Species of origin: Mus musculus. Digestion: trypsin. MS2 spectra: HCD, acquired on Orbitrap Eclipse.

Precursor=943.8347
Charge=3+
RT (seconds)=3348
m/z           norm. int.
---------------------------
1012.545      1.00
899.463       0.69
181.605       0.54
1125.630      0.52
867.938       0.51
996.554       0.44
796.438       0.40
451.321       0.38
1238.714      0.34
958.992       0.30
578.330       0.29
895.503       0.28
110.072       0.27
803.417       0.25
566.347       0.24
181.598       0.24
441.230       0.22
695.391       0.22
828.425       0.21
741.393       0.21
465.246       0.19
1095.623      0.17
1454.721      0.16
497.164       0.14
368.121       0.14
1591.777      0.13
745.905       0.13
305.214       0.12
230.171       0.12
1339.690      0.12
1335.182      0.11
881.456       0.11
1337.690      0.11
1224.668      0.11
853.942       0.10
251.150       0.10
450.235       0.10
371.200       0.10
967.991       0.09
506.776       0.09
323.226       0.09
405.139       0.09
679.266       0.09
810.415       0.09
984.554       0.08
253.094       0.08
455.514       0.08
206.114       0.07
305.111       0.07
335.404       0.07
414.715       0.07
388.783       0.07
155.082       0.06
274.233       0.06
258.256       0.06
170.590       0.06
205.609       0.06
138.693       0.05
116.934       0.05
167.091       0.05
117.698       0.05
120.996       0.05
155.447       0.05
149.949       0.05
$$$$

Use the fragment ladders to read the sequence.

With m/z 943.8347 and charge 3+, the precursor has a neutral mass of 2828.482 Da.

y ions, from the C-terminus, starting at water plus a proton (19.018):
y1 451.321: +432.303 = K(+304.21)
y2 566.347: +115.026 = D
y3 695.391: +129.044 = E
y4 796.438: +101.047 = T
y5 895.503: +99.065 = V
y6 996.554: +101.051 = T
y7 1095.623: +99.069 = V
y8 1224.668: +129.045 = E
y9 1339.690: +115.022 = D
y10 1454.721: +115.031 = D
y11 1591.777: +137.056 = H
Gap between the last y ion and the whole peptide (MH+): 1237.71 = a gap, not read here

From a start of one proton (1.007), the b ions read from the N-terminal end:
b1 465.246: +464.239 = C(+57.02) with the terminal +304.21
b2 578.330: +113.084 = L/I
b3 741.393: +163.063 = Y
b4 828.425: +87.032 = S
b5 899.463: +71.038 = A
b6 1012.545: +113.082 = L/I
b7 1125.630: +113.085 = L/I
b8 1238.714: +113.084 = L/I

Record: peptide [TMTpro]-C[Carbamidomethyl]IYSALILHDDEVTVTEDK[TMTpro], matched; mass 2828.476 Da, calculated. The masses do not tell L from I, so that choice is not read from the ladders.

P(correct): 0.99
Assigned peaks: 451.321 [y1], 566.347 [y2], 695.391 [y3], 796.438 [y4], 895.503 [y5], 996.554 [y6], 1095.623 [y7], 1224.668 [y8], 1339.690 [y9], 1454.721 [y10], 1591.777 [y11], 465.246 [b1], 578.330 [b2], 741.393 [b3], 828.425 [b4], 899.463 [b5], 1012.545 [b6], 1125.630 [b7], 1238.714 [b8], 745.905 [b10^2], 803.417 [b11^2], 867.938 [b12^2], 967.991 [b14^2], 810.415 [b4-H2O], 881.456 [b5-H2O], 958.992 [b14-H2O^2], 984.554 [a6], 251.150 [internal-LH], 253.094 [internal-HD], 368.121 [internal-HDD], 497.164 [internal-HDDE], 110.072 [Imm-H], 305.214 [intact tag]